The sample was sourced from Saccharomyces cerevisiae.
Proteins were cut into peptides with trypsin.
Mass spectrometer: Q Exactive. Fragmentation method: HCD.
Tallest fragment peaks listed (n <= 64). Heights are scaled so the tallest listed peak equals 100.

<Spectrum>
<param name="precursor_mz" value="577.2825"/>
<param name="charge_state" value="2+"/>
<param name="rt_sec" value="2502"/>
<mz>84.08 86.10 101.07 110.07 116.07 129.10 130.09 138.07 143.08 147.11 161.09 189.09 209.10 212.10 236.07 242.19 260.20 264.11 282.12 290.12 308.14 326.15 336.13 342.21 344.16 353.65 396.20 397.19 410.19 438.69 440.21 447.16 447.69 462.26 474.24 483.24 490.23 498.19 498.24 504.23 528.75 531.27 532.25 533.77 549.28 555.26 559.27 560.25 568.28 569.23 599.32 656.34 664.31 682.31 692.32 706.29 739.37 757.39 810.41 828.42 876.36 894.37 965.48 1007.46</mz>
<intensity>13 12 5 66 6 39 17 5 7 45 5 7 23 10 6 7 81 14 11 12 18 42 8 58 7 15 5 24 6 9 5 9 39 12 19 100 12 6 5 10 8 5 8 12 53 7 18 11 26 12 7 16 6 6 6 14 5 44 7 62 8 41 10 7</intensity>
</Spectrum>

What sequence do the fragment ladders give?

Precursor neutral mass is 1152.550 Da (m/z 577.2825, charge state 2+).

Beginning at water plus a proton (19.018), read the y ions from the C-terminus:
y1 147.11: +128.09 = K
y2 260.20: +113.09 = L/I
y4 462.26: +202.06 = maybe A + M, or D + S; order not shown
y5 599.32: +137.06 = H
y6 656.34: +57.02 = G
y7 757.39: +101.05 = T
y8 828.42: +71.03 = A
y9 965.48: +137.06 = H
From the last y ion up to MH+: 188.08 = maybe G + M, or S + T; order not shown

b ions in order from the N-terminus, measured from a proton (1.007):
b2 189.09: +188.08 = maybe S + T; order not shown
b3 326.15: +137.06 = H
b4 397.19: +71.04 = A
b6 555.26: +158.07 = maybe A + S, or G + T; order not shown
b7 692.32: +137.06 = H
b9 894.37: +202.05 = maybe D + S; order not shown
b10 1007.46: +113.09 = L/I
From the last b ion to the whole peptide (MH+ - H2O): 128.09 = K

Putting the steps together: {188.08}HATGH{202.05}LK. This is not a full sequence. Read L as L or I.

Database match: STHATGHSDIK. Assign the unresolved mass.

ST accounts for the 188.08 gap (calc. 188.080).
SD accounts for the 202.05 gap (calc. 202.059).
The peptide's calculated mass is 1152.552 Da.

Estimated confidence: 0.99
Peak assignments: 84.08 imm(K-NH3), 86.10 imm(L/I), 110.07 imm(H), 129.10 y1-H2O, 130.09 y1-NH3, 147.11 y1, 161.09 a2, 189.09 b2, 209.10 internal HA, 242.19 y2-H2O, 260.20 y2, 264.11 internal GHS-H2O, 282.12 internal GHS, 308.14 b3-H2O, 326.15 b3, 397.19 b4, 438.69 b9-H2O^2, 447.69 b9^2, 462.26 y4, 474.24 y9-H2O^2, 483.24 y9^2, 504.23 b10^2, 533.77 y10^2, 555.26 b6, 568.28 precursor-H2O^2, 599.32 y5, 656.34 y6, 692.32 b7, 739.37 y7-H2O, 757.39 y7, 810.41 y8-H2O, 828.42 y8, 876.36 b9-H2O, 894.37 b9, 965.48 y9, 1007.46 b10